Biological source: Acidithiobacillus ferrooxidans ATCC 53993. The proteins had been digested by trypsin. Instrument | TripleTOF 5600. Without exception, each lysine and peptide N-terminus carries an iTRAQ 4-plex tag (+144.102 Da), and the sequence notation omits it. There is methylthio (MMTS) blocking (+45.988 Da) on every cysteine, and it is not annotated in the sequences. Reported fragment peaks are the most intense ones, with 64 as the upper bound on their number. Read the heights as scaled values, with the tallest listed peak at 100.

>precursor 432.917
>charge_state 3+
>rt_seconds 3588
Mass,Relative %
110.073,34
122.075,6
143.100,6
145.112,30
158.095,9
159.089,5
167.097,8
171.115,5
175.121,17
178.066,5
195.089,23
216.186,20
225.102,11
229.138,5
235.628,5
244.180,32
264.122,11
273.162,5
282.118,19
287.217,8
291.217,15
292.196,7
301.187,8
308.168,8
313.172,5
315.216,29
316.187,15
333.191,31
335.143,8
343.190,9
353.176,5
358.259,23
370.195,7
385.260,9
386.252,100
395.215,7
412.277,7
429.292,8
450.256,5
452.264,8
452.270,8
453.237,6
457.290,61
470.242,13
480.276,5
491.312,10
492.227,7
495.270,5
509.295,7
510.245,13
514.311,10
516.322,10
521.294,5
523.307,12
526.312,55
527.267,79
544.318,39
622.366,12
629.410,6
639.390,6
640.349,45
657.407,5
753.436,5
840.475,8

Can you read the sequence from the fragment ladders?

The precursor has m/z 432.917 and charge 3+, which gives a neutral mass of 1295.729 Da.

Starting from water plus a proton (19.018), the y series reads from the C-terminus:
y1 175.121: +156.103 = R
y3 333.191: +158.070 = a gap consistent with A + S, or G + T
y4 470.242: +137.051 = H
y5 527.267: +57.025 = G
y6 640.349: +113.082 = L/I
y7 753.436: +113.087 = L/I
y8 840.475: +87.039 = S
Final y -> MH+: 456.26 = unidentified residues

b series from the N-terminal end, starting value H+ (1.007):
b1 244.180: +243.173 = V with the terminal +144.10
b2 315.216: +71.036 = A
b3 386.252: +71.036 = A
b4 457.290: +71.038 = A
b5 544.318: +87.028 = S
b6 657.407: +113.089 = L/I

Partial sequence: VAAASLLGH{158.070}R. Each L may be isoleucine.

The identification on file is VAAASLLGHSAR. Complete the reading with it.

SA accounts for the 158.070 gap (calc. 158.069).
Its calculated mass is 1295.743 Da, and the precursor gives 1295.729.

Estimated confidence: 0.99
Marked peaks: 110.073 is Imm-H, 158.095 is y1-NH3, 167.097 is y3^2, 171.115 is int. LG, 175.121 is y1, 195.089 is int. GH, 216.186 is a1, 235.628 is y4^2, 244.180 is b1, 282.118 is int. GHS, 287.217 is a2, 315.216 is b2, 333.191 is y3, 358.259 is a3, 386.252 is b3, 429.292 is a4, 457.290 is b4, 470.242 is y4, 510.245 is y5-NH3, 526.312 is b10^2, 527.267 is y5, 544.318 is b5, 629.410 is a6, 639.390 is b6-H2O, 640.349 is y6, 657.407 is b6, 753.436 is y7, 840.475 is y8